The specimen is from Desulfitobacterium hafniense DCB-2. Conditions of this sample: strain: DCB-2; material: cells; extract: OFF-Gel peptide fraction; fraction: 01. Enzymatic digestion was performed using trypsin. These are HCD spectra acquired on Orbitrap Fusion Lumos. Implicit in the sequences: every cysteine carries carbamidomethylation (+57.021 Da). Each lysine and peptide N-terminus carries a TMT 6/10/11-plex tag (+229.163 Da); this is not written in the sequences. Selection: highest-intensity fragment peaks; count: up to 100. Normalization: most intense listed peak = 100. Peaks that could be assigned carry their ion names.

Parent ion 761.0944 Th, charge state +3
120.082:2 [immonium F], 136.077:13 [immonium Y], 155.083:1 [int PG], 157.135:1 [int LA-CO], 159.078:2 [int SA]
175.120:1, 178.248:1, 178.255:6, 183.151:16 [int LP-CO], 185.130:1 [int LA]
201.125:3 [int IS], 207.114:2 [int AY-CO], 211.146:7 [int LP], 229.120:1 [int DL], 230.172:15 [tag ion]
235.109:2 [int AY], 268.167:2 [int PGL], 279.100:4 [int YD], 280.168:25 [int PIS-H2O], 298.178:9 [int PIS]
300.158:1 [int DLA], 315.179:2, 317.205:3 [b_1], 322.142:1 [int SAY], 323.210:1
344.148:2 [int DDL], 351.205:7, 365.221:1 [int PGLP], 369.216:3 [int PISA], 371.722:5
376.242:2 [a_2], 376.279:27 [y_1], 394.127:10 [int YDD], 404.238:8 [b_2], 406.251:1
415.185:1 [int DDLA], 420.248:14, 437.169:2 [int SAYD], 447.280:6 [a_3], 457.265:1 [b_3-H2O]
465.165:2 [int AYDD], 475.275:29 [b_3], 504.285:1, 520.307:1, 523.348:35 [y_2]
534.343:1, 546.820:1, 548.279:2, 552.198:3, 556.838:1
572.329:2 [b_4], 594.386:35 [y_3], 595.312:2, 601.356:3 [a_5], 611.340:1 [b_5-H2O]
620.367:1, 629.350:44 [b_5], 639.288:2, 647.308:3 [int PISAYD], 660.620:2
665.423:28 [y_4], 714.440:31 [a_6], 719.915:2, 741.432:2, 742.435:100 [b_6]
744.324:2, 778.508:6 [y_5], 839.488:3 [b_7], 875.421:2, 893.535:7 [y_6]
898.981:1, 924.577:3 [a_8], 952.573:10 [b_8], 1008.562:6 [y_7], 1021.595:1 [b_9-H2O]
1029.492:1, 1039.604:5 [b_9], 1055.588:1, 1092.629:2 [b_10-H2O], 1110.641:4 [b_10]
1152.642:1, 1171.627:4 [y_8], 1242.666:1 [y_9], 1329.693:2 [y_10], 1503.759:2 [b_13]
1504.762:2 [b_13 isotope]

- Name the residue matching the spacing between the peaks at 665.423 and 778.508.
  The interval measures 113.085 and matches leucine or isoleucine (L/I), residue mass 113.084.

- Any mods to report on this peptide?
  No modifications to list.

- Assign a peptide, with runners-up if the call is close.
  SSAPGLPISAYDDLAAFK
Est. probability: 99%

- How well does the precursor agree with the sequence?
  Theoretical m/z = 761.0875, thus error = +9.0 ppm.

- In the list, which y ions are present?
  y1, y2, y3, y4, y5, y6, y7, y8, y9 and y10.

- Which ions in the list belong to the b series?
  b1, b2, b3, b4, b5, b6, b7, b8, b9, b10 and b13.

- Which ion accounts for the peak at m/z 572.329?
  Identity of m/z 572.329: b_4 - the first 4 residues (SSAP), charge 1+.